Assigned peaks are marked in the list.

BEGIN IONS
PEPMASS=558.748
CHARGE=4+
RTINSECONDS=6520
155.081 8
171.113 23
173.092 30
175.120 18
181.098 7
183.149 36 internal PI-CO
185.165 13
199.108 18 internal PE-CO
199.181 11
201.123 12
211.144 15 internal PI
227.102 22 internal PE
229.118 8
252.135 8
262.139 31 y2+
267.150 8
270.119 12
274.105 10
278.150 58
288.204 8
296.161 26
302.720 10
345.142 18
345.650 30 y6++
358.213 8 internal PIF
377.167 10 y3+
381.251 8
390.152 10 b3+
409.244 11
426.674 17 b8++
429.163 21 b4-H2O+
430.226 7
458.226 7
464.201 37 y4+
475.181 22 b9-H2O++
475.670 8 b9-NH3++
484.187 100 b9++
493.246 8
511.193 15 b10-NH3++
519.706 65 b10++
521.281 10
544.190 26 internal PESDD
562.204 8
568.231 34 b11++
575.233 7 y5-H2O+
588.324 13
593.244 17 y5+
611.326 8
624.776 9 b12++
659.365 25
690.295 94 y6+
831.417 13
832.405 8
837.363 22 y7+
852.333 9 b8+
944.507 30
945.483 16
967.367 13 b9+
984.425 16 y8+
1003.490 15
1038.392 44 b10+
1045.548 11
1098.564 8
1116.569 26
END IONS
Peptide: DHHGFSGNDAPIFFPESDDK 0.99
Mods: none | Chemical formula: C99H134N26O34 | Calculated monoisotopic mass: 2230.9556 Da | Explained intensity: 59% | Precursor neutral mass: 2230.963 Da

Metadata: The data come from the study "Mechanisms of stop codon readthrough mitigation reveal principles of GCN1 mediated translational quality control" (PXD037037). The study's record names Caenorhabditis elegans and Homo sapiens. Protease: trypsin. Instrument: Q Exactive HF; fragmentation: HCD.